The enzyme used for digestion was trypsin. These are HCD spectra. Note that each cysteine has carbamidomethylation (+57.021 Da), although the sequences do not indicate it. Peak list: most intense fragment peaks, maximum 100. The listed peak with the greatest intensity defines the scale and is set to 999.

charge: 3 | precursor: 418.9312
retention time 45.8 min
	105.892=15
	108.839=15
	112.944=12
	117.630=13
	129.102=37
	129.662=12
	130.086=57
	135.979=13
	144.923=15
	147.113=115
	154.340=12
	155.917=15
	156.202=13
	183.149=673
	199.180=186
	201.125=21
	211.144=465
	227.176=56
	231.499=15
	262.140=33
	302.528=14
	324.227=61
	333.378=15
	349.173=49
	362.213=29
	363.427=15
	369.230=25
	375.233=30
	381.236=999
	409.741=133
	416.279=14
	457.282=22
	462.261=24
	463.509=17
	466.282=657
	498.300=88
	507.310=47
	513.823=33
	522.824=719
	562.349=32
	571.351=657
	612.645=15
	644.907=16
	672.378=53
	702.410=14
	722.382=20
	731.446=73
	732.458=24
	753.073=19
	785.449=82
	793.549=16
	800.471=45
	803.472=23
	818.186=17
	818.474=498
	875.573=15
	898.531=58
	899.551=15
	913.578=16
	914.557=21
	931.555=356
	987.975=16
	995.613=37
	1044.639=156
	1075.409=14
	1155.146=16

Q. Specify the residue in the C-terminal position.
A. Lysine [K].

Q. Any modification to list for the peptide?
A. No modifications to list.

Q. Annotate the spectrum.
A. y1 at 147.113 | y2 at 262.140 | y3 at 349.173 | y4 at 462.261 | y6 at 731.446 | y7 at 818.474 | y7++ at 409.741 | y8 at 931.555 | y8++ at 466.282 | y9 at 1044.639 | y9++ at 522.824 | y10++ at 571.351 | y10+++ at 381.236 | b2 at 211.144 | b3 at 324.227 | y1-H2O at 129.102 | y1-NH3 at 130.086 | y8-H2O++ at 457.282 | y9-H2O++ at 513.823 | y10-H2O++ at 562.349 | a2 at 183.149 | LI-CO internal at 199.180 | IS internal at 201.125 | LI internal at 227.176

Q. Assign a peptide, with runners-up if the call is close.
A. LPLISLRISDK (firm, 99%)